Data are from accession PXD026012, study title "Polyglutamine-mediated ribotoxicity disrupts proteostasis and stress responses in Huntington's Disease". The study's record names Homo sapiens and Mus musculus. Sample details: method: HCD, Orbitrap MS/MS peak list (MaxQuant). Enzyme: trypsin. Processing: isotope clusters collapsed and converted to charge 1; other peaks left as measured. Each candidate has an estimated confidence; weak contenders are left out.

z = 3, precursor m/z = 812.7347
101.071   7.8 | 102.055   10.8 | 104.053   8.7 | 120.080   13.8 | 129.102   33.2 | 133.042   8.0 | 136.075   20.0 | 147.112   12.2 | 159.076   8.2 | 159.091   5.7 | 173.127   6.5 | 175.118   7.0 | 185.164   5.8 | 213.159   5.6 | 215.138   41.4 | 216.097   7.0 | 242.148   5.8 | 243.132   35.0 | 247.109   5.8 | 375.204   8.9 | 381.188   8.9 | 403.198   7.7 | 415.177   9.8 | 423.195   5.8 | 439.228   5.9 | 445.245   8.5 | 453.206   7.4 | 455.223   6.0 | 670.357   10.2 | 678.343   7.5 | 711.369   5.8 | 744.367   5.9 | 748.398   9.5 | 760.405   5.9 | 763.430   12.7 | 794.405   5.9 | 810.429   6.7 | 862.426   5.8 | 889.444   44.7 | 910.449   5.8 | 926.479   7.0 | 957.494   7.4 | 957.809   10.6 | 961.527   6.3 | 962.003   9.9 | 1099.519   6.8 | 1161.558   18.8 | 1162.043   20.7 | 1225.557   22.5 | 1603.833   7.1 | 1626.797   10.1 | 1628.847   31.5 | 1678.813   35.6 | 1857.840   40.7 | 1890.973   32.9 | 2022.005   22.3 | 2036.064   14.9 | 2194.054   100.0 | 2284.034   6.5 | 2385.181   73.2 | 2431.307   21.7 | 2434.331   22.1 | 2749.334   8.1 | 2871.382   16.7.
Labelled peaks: 102.055 imm(E), 104.053 imm(M), 129.102 y1-H2O, 133.042 imm(C(cam)), 136.075 imm(Y), 147.112 y1, 215.138 a2, 243.132 b2, 415.177 b4, 763.430 y6, 889.444 y15^2, 1162.043 y20^2, 1678.813 y14, 1890.973 y16, 2022.005 y17, 2194.054 y19
Top candidate: IEGDMIVC[+57.0215]AAYAHELPK[+72.0211]YGVK
Reliability: very low
Precursor neutral mass: 2435.182 Da